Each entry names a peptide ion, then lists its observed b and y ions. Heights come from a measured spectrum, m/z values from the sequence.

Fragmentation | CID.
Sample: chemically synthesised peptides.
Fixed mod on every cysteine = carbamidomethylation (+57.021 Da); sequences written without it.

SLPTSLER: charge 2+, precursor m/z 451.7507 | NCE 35
175.119,7 "y1"
201.123,14 "b2"
303.166,2 "y5^2"
304.162,2 "y2"
351.693,100 "y6^2"
399.224,5 "b4"
408.235,1 "y7^2"
417.246,1 "y3"
486.256,1 "b5"
504.278,1 "y4"
599.340,5 "b6"
605.325,1 "y5"
702.378,36 "y6"
728.383,7 "b7"

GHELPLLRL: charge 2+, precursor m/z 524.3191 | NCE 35
195.088,37 "b2"
219.111,1 "b4^2"
288.203,7 "y2"
306.216,14 "y5^2"
324.130,49 "b3"
324.179,49 "b6^2"
401.287,3 "y3"
427.279,1 "y7^2"
437.214,43 "b4"
458.772,19 "b8^2"
495.808,9 "y8^2"
514.371,3 "y4"
534.267,1 "b5"
611.424,100 "y5"
647.351,2 "b6"
724.508,46 "y6"
760.435,4 "b7"
853.551,64 "y7"
916.536,1 "b8"

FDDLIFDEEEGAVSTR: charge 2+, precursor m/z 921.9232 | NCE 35
263.103,1 "b2"
276.167,1 "y2"
363.199,18 "y3"
378.130,8 "b3"
462.267,13 "y4"
489.230,1 "y9^2"
491.214,9 "b4"
533.304,5 "y5"
590.326,21 "y6"
604.298,16 "b5"
620.278,2 "y11^2"
676.820,1 "y12^2"
719.368,16 "y7"
733.362,3 "y13^2"
751.366,9 "b6"
790.876,1 "y14^2"
848.389,15 "y15^2"
848.411,15 "y8"
866.393,7 "b7"
977.453,16 "y9"
995.436,5 "b8"
1092.480,35 "y10"
1124.478,8 "b9"
1239.549,100 "y11"
1253.521,14 "b10"
1310.542,4 "b11"
1352.633,20 "y12"
1381.579,15 "b12"
1465.717,2 "y13"
1480.648,32 "b13"
1567.680,4 "b14"
1580.744,1 "y14"
1668.728,1 "b15"
1695.771,1 "y15"

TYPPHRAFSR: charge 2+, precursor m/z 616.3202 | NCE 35
175.119,2 "y1"
262.151,2 "y2"
265.118,4 "b2"
387.212,3 "y6^2"
409.219,4 "y3"
412.214,1 "b7^2"
435.738,2 "y7^2"
480.257,9 "y4"
484.265,100 "y8^2"
565.796,5 "y9^2"
596.283,2 "b5"
636.358,1 "y5"
752.384,2 "b6"
773.417,2 "y6"
823.421,1 "b7"
870.469,4 "y7"
967.522,5 "y8"
970.489,12 "b8"
1057.521,4 "b9"
1130.585,1 "y9"

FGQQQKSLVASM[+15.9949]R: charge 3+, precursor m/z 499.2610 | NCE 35
175.119,2 "y1"
205.097,2 "y3^2"
205.097,2 "b2"
240.615,4 "y4^2"
290.150,7 "y5^2"
322.154,3 "y2"
333.156,4 "b3"
346.692,1 "y6^2"
359.188,2 "b6^2"
390.208,2 "y7^2"
402.704,7 "b7^2"
409.186,29 "y3"
454.255,5 "y8^2"
459.246,16 "b8^2"
461.214,7 "b4"
480.223,100 "y4"
508.780,11 "b9^2"
518.284,2 "y9^2"
544.298,14 "b10^2"
579.292,64 "y5"
582.314,4 "y10^2"
587.814,3 "b11^2"
589.273,17 "b5"
646.343,7 "y11^2"
661.332,2 "b12^2"
674.854,8 "y12^2"
692.376,6 "y6"
717.368,7 "b6"
779.408,4 "y7"
804.400,4 "b7"
907.503,1 "y8"
917.484,10 "b8"
1016.552,1 "b9"
1087.589,1 "b10"

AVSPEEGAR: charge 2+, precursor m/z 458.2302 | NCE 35
171.113,28 "b2"
175.119,13 "y1"
246.156,3 "y2"
258.145,29 "b3"
281.135,1 "y5^2"
303.178,3 "y3"
329.661,21 "y6^2"
355.198,4 "b4"
373.177,98 "y7^2"
422.712,9 "y8^2"
432.220,8 "y4"
484.240,2 "b5"
561.263,3 "y5"
613.283,3 "b6"
658.315,50 "y6"
670.304,1 "b7"
741.341,3 "b8"
745.348,100 "y7"
844.416,1 "y8"